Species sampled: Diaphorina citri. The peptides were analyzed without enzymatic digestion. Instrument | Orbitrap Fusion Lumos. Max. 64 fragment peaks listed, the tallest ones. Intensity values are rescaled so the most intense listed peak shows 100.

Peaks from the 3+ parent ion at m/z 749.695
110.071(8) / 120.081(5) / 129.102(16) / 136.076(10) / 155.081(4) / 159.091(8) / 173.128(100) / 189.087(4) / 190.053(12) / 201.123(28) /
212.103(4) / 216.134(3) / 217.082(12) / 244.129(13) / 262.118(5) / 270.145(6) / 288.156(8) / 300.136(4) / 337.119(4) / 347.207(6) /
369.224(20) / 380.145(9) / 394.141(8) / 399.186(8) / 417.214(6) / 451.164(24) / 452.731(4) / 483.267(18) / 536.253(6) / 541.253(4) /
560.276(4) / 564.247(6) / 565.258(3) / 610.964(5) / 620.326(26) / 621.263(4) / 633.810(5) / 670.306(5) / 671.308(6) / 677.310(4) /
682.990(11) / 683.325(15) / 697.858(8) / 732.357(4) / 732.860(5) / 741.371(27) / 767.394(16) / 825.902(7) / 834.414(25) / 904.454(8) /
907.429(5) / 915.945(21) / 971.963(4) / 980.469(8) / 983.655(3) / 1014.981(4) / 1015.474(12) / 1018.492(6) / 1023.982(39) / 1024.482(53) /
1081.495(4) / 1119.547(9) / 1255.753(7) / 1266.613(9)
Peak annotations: 110.07 Imm-H; 120.08 Imm-F; 136.08 Imm-Y; 159.09 Imm-W; 173.13 a(2); 189.09 SE-CO internal; 201.12 b(2); 212.10 NP internal; 216.13 SK internal; 217.08 SE internal; 270.15 b(3)-H2O; 288.16 b(3); 369.22 y(3); 380.15 SEY internal; 399.19 b(4)-H2O; 452.73 y(7)^2+; 483.27 y(4); 560.28 y(9)^2+; 620.33 y(5); 633.81 y(10)^2+; 682.99 y(16)^3+; 683.33 y(16)^3+ isotope; 697.86 y(11)^2+; 732.86 y(12)-NH3^2+; 741.37 y(12)^2+; 767.39 y(6); 825.90 y(13)-NH3^2+; 834.41 y(13)^2+; 904.45 y(7); 907.43 y(14)-NH3^2+; 915.95 y(14)^2+; 980.47 y(15)^2+; 1014.98 y(16)-H2O^2+; 1015.47 y(16)-NH3^2+; 1018.49 y(8); 1023.98 y(16)^2+; 1024.48 y(16)^2+ isotope; 1119.55 y(9); 1266.61 y(10)
Best candidate: SISEYWSKFTNHFHNPRP 0.99
Modified residues: none; Formula: C104H143N29O28; Theoretical neutral mass: 2246.0657 Da; Matched intensity: 78%; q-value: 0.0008; Protein match: Uncharacterized protein LOC108253501 (LOC108253501, A0A1S4ELN8); Protein positions: 24-41